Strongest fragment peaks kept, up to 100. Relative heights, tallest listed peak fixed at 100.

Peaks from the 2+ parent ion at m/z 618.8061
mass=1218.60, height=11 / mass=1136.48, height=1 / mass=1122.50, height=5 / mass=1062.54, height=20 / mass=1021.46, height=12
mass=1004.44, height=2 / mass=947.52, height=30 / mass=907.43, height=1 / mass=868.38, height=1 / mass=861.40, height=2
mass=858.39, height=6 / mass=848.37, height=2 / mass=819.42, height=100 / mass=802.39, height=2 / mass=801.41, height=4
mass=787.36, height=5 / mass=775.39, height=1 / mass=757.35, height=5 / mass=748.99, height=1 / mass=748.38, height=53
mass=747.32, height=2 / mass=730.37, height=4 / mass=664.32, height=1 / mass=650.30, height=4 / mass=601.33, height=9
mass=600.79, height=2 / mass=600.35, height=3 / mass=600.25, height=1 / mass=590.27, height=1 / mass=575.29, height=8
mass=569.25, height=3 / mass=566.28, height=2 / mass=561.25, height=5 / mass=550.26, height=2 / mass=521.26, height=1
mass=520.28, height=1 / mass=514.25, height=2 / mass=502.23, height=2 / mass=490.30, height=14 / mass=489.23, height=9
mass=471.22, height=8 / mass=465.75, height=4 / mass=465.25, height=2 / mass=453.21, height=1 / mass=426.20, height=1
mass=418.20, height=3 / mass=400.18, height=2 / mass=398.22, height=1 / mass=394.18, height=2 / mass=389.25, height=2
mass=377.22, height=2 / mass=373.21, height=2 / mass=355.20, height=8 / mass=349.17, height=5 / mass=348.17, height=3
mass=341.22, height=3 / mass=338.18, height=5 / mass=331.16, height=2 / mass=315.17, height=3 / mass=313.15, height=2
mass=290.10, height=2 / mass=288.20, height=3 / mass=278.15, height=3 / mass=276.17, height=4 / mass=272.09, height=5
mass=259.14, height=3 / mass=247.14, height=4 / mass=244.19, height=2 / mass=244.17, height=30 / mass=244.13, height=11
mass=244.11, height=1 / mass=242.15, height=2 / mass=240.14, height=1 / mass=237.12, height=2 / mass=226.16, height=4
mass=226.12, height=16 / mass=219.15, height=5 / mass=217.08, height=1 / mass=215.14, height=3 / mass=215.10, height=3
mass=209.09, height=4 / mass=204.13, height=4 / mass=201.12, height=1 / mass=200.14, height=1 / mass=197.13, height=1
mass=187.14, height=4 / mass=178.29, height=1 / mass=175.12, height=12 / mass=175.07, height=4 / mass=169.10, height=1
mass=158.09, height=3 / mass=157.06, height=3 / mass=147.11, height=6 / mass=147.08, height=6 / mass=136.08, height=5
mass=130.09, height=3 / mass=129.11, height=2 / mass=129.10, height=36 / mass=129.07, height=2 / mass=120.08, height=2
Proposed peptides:
#1 SSDKAEETLTR 99%
Modifications: none; Elemental formula: C49H85N15O22; Theoretical neutral mass: 1235.5994 Da; Precursor mass error: -1.4 ppm; Bonds covered: 9 of 10; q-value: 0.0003; Measured neutral mass: 1235.598 Da
Fragment matches:
  129.11 R immonium
  147.08 a2
  157.06 b2-H2O
  158.09 y1-NH3
  175.07 b2
  175.12 y1
  187.14 int TL-CO
  197.13 int TL-H2O
  200.14 int KA
  215.14 int TL
  244.13 int DK
  259.14 y2-NH3
  272.09 b3-H2O
  276.17 y2
  290.10 b3
  313.15 int SDK-H2O
  315.17 int DKA
  331.16 int SDK
  389.25 y3
  400.18 b4-H2O
  418.20 b4
  465.25 y8-H2O^2
  465.75 y8-NH3^2
  471.22 b5-H2O
  489.23 b5
  490.30 y4
  566.28 y10-H2O^2
  575.29 y10^2
  601.33 y5-H2O
  730.37 y6-H2O
  747.32 b7
  748.38 y6
  801.41 y7-H2O
  802.39 y7-NH3
  819.42 y7
  848.37 b8
  947.52 y8
  1062.54 y9

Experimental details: The sample was taken from Mus musculus. Mouse spermatogonial stem cells were differentiated in vitro for 48 h by co-culture with testicular somatic cells, and lysates were used for pull-down with biotinylated histone H3 peptides. Unmodified H3, H3K9me2 and H3S10ph peptide baits (three replicates each) were compared to identify modification-specific binding proteins. Sample conditions: strain: EGFP-SSC cell line; material: spermatogonial stem cell lysate; treatment: H3S10ph peptide bait; time: 48 h differentiation co-culture; extract: biotin-streptavidin peptide pull-down, on-bead digest. Proteins were proteolysed with trypsin. Note that the instrument was Orbitrap Fusion Lumos. These are deconvoluted peaks, so an ion of higher charge, the precursor included, can appear at its 1+ m/z.